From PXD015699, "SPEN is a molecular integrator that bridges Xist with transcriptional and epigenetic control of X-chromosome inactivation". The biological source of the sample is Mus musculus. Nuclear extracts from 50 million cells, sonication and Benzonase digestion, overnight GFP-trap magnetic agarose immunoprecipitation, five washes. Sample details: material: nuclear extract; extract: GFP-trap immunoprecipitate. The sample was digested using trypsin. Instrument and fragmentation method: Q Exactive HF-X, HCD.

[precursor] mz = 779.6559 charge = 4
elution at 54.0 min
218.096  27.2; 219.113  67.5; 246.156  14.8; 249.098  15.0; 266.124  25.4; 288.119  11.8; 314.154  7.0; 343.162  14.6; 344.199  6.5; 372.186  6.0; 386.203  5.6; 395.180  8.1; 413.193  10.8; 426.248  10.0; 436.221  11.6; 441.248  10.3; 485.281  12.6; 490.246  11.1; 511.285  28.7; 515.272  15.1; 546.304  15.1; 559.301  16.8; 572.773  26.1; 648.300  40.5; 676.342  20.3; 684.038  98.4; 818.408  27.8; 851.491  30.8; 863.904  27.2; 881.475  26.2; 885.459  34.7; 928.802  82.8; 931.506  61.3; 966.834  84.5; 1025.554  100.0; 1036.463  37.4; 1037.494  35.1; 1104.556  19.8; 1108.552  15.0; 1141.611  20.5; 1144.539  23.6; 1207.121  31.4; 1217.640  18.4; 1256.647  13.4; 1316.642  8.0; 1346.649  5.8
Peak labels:
885.459: y7
1141.611: y9
1207.121: y20^2
928.802: y24^3
219.113: b2
1256.647: b12
343.162: internal VQD
372.186: internal GSQV
386.203: internal IGSQ
Best candidate: FAIGSQVSEHSIVQDFTKQKYPEHAIR - low